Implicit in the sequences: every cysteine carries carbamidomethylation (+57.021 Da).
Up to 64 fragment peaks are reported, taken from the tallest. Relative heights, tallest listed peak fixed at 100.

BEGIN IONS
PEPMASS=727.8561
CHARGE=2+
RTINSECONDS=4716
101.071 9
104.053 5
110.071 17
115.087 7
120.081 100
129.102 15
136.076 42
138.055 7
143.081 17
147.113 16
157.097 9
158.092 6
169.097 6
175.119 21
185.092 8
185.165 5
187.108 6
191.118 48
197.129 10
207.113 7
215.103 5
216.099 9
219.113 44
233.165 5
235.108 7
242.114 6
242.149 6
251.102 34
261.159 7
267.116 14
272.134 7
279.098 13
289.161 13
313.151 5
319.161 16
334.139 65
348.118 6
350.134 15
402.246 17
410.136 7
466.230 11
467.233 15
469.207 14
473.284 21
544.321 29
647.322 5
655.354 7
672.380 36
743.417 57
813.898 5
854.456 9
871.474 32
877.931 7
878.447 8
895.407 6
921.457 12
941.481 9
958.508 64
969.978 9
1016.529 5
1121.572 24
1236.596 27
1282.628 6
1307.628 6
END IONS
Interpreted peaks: 175.119 [y1 +R]; 289.161 [y2 +N]; 402.246 [y3 +L]; 473.284 [y4 +A]; 544.321 [y5 +A]; 672.380 [y6 +Q]; 743.417 [y7 +A]; 871.474 [y8 +Q]; 958.508 [y9 +S]; 1121.572 [y10 +Y]; 1236.596 [y11 +D]; 1307.628 [y12 +A]; 219.113 [b2 +FA]; 334.139 [b3 +D]; 158.092 [y1-17]; 272.134 [y2-17]; 655.354 [y6-17]; 854.456 [y8-17]; 941.481 [y9-17]; 191.118 [a2]; 115.087 [internal AA-28]; 143.081 [internal AA]; 216.099 [internal SQ]; 251.102 [internal YS]; 279.098 [internal DY]; 350.134 [internal ADY]; 101.071 [immonium Q]; 120.081 [immonium F]; 136.076 [immonium Y]
ID: FADYSQAQAALNR (99%)
Mods: none; Calculated mass: 1453.6950 Da; Precursor mass error: +1.8 ppm; Intensity explained: 72%; Cleavages seen: 12 of 12; Protein: Inactive angiotensin-converting enzyme-related protein (acn-1, Q18581); Protein's organism: Caenorhabditis elegans; Precursor neutral mass: 1453.698 Da; Residues the ladder does not order: none

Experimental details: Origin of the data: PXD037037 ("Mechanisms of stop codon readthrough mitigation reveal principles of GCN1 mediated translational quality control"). The study covers Caenorhabditis elegans and Homo sapiens. The proteins were cleaved with trypsin. Instrument: Q Exactive HF; fragmentation: HCD.